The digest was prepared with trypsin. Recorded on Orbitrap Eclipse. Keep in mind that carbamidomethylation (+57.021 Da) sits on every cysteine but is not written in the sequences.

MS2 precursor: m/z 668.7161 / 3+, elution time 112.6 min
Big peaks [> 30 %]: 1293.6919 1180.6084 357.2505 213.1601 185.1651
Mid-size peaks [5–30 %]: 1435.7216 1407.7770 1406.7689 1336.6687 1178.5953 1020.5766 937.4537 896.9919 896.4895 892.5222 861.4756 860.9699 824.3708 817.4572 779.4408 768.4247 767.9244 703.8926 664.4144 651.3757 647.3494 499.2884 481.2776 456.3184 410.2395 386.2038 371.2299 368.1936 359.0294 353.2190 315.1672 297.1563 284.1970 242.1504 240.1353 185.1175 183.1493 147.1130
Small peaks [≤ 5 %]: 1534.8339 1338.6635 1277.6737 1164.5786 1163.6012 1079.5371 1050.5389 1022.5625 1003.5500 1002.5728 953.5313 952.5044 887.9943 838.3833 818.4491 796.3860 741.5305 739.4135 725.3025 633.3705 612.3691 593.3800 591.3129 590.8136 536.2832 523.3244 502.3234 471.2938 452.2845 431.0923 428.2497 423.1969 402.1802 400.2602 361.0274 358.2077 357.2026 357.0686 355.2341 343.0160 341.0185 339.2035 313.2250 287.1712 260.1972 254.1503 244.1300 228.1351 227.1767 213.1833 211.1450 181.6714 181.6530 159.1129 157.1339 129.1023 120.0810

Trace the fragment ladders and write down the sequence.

The precursor has m/z 668.7161 and charge 3+, which gives a neutral mass of 2003.126 Da.

The y-ion series, read from the C-terminus, with a start of 19.018 (water plus a proton):
y1 147.1130: +128.0952 = K
y2 260.1972: +113.0842 = L/I
y3 357.2505: +97.0533 = P
y4 456.3184: +99.0679 = V
y5 593.3800: +137.0616 = H
y6 664.4144: +71.0344 = A
y7 779.4408: +115.0264 = D
y8 892.5222: +113.0814 = L/I
y9 1020.5766: +128.0544 = Q
y10 1180.6084: +160.0318 = C(+57.02)
y11 1293.6919: +113.0835 = L/I
y12 1406.7689: +113.0770 = L/I
y ion 1534.8339: +128.0650 = maybe Q, or A + G; order not shown
Spacing between the final y ion and MH+: 469.30 = a gap (residues unknown)

In the b series, reading runs from the N-terminus and begins at a proton (1.007):
b2 213.1601: +212.1528 = maybe L/I + V; order not shown
b3 284.1970: +71.0369 = A
b4 371.2299: +87.0329 = S

Between the cleavages of b 371.2299 and y 1534.8339, by the precursor mass: 99.08 = V

Sequence with mass gaps: [212.1528 Da]ASV[128.0650 Da]LLCQLDAHVPLK. L = Leu or Ile.

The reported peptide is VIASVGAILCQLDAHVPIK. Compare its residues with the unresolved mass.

212.1528 = VI (calculated 212.152)
128.0650 = GA (calculated 128.059)
Its calculated mass is 2003.124 Da, and the precursor gives 2003.126.

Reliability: 0.99
Peak annotations:
a2 185.1651
y3 357.2505
b2 213.1601
y10 1180.6084
y11 1293.6919
y17++ iso1 896.9919
y17++ 896.4895
y14++ iso1 768.4247
y14++ 767.9244
y7 779.4408
y8 892.5222
y9 1020.5766
b4-H2O 353.2190
b3 284.1970
internal ASVG 315.1672
y11++ 647.3494
y15++ 817.4572
y16++ iso1 861.4756
y12 iso1 1407.7770
y4 456.3184
internal QL 242.1504
y6 664.4144
y12 1406.7689
y1 147.1130
y16++ 860.9699
y12++ 703.8926
b4 371.2299
internal PI-CO 183.1493
internal PI 211.1450
y10-NH3 1163.6012
internal GAIL 355.2341
y10++ iso1 591.3129
y13++ 739.4135
internal LCQ 402.1802
y5 593.3800
y17-NH3++ 887.9943
y10++ 590.8136
internal SVG 244.1300
internal DAHV 423.1969
y9-NH3 1003.5500
internal VGA 228.1351
b5-H2O 452.2845
y14 1534.8339
internal IL 227.1767
y2 260.1972
y9-H2O 1002.5728
y1-H2O 129.1023